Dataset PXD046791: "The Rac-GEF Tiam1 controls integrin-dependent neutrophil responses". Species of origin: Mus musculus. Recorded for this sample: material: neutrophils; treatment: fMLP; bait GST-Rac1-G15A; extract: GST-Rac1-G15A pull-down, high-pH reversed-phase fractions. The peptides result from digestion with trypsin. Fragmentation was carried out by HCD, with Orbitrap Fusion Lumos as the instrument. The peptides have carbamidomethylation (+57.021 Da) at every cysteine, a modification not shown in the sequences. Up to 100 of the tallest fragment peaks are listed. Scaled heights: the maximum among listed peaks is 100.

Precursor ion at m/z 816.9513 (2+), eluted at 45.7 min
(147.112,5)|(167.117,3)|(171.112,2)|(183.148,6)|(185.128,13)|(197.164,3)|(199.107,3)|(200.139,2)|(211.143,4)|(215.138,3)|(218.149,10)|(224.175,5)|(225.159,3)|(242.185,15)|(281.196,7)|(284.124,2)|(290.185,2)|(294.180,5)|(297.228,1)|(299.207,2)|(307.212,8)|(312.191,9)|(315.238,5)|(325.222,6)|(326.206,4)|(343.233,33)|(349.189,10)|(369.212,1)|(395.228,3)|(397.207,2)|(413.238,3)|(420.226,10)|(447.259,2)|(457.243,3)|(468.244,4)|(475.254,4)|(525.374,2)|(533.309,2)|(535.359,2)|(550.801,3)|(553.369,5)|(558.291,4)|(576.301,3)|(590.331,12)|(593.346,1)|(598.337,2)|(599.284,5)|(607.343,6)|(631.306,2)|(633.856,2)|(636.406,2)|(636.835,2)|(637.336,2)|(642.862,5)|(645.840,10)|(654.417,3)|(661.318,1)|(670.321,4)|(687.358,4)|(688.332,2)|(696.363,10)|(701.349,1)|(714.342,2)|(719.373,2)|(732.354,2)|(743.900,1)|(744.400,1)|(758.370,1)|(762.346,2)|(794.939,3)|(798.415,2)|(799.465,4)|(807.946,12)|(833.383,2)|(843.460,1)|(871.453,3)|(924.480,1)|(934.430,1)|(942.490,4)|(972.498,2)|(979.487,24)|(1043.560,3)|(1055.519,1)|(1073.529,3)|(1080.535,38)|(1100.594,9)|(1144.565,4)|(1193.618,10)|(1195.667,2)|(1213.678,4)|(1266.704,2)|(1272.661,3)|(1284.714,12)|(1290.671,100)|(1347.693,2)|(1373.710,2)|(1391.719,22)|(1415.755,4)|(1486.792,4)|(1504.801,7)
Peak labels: y1 147.11, y2 218.15, y3 349.19, y4 420.23, y5 533.31, y6 590.33, y7 719.37, y9 979.49, y10 1080.54, y11 1193.62, y12 1290.67, y12^2 645.84, y13 1391.72, y13^2 696.36, y14 1504.80, b2 242.19, b3 343.23, b5 553.37, b6 654.42, b10 1100.59, b10^2 550.80, b11 1213.68, b11^2 607.34, b12 1284.71, b12^2 642.86, b13 1415.76, b14 1486.79, b14^2 743.90, y2-H2O 200.14, y12-H2O 1272.66, y12-H2O^2 636.84, y13-H2O 1373.71, y13-H2O^2 687.36, b2-H2O 224.18, b2-NH3 225.16, b3-H2O 325.22, b3-NH3 326.21, b5-H2O 535.36, b6-H2O 636.41, b7-H2O 799.47, b11-H2O 1195.67, b11-H2O^2 598.34, b12-H2O 1266.70, b12-H2O^2 633.86, a3 315.24, a5 525.37, parent-H2O^2 807.95, int. GL 171.11, int. PI-CO 183.15, int. LA 185.13, int. TP 199.11, int. PI 211.14, int. LT 215.14, int. PQ[Deamidated]G 284.12, int. LTP-H2O 294.18, int. LTP 312.19, int. PQ[Deamidated]GL 397.21, int. TPIT 413.24, int. PQ[Deamidated]GLA 468.24, int. PITY 475.25, int. PQ[Deamidated]GLAM 599.28, int. PITYPQ[Deamidated] 701.35, y12-H2O^2+i 637.34, b14^2+i 744.40
Peptide call: KLTPITYPQ[Deamidated]GLAMAK (99%)
PTMs: deamidation on Q9
Molecular formula: C75H125N17O21S
Error: -4.7 ppm
Share of listed intensity explained: 85%
Source protein: Ras-related C3 botulinum toxin substrate 1 (Rac1, P63001)
Protein positions: 133-147